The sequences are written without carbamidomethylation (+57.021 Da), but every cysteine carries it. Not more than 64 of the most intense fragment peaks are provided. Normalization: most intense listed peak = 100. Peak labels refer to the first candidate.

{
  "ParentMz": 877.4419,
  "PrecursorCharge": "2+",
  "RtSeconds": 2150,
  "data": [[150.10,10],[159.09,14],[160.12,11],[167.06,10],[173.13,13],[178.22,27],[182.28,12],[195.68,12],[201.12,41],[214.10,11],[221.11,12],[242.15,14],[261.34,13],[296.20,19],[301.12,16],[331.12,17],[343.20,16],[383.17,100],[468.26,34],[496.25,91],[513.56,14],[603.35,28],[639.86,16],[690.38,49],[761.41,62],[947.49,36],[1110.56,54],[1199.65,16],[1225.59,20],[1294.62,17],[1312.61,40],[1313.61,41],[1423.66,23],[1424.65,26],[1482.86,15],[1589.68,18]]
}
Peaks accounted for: y6 at 603.35 | y7 +S at 690.38 | y8 +A at 761.41 | y9 +W at 947.49 | y10 +Y at 1110.56 | y11 +D at 1225.59 | y12 +S at 1312.61 | b2 +VT at 201.12 | y13-NH3 at 1423.66 | b3-H2O at 296.20 | a2 at 173.13 | int IQ at 242.15 | int QSD at 331.12 | int TIQ at 343.20 | imm. W at 159.09 | y12 iso1 at 1313.61
Proposed peptide: VTIQSDYWASGLNTAK (confident, 99%)
Theoretical neutral mass: 1752.8683 Da | Precursor mass error: +0.6 ppm | Matched intensity: 50% | Protein's organism: Flavobacterium johnsoniae | Precursor neutral mass: 1752.869 Da | Residues whose order the peaks leave open: V1-T2, I3-Q4, G11-K16

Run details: The sample comes from Flavobacterium johnsoniae UW101. Recorded for this sample: strain: UW101; extract: SDS-PAGE gel bands, trypsin digest. Proteins were subjected to digestion with trypsin. The instrument in this experiment was Orbitrap Fusion Lumos.